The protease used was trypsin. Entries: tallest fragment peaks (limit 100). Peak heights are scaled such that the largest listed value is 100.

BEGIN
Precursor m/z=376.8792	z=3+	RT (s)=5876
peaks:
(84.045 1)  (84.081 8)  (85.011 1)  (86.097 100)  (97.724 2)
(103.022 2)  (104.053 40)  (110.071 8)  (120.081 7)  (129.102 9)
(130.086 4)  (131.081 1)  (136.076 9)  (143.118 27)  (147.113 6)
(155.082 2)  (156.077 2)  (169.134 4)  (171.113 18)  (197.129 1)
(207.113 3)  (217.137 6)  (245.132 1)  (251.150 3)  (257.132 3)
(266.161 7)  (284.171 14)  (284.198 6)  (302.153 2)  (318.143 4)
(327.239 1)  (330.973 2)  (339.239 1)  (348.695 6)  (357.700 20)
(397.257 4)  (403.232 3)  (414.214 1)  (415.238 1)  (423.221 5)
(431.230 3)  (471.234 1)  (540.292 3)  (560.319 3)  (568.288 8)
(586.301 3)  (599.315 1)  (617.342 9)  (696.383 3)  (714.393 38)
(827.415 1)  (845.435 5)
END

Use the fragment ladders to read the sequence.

Precursor m/z 376.8792 at 3+ works out to 1127.616 Da neutral mass.

y-ion series, C-terminus onward, starting at 19.018 (water plus a proton):
y1 147.113: +128.095 = K
y2 284.171: +137.058 = H
y3 397.257: +113.086 = L/I
y4 560.319: +163.062 = Y
y5 617.342: +57.023 = G
y6 714.393: +97.051 = P
y7 845.435: +131.042 = M
From the end of the y ladder to the whole peptide (MH+): 283.19 = a gap, not read here

b ions, from the N-terminus, starting at a proton (1.007):
b2 171.113: +170.106 = a gap that fits A + V, or G + L/I (order open)
b3 284.198: +113.085 = L/I
b4 415.238: +131.040 = M

Result: [170.106]LMPGYLHK, incomplete where a mass is shown. Mass does not tell L from I, so L stands for either.

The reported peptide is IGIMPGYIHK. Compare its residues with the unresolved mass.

170.106 = IG (calculated 170.106)
Calculated mass 1127.616 Da; observed 1127.616 Da.

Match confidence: very strong
Peak assignments: 84.081 is immonium K-NH3 | 86.097 is immonium L/I | 104.053 is immonium M | 110.071 is immonium H | 129.102 is y1-H2O | 130.086 is y1-NH3 | 136.076 is immonium Y | 143.118 is a2 | 147.113 is y1 | 155.082 is PG internal | 171.113 is b2 | 217.137 is IM-CO internal | 245.132 is IM internal | 251.150 is IH internal | 266.161 is y2-H2O | 284.171 is y2 | 284.198 is b3 | 302.153 is GIM internal | 318.143 is PGY internal | 357.700 is y6(2+) | 397.257 is y3 | 414.214 is YIH internal | 415.238 is b4 | 423.221 is y7(2+) | 431.230 is PGYI internal | 471.234 is GYIH internal | 560.319 is y4 | 568.288 is PGYIH internal | 617.342 is y5 | 714.393 is y6 | 845.435 is y7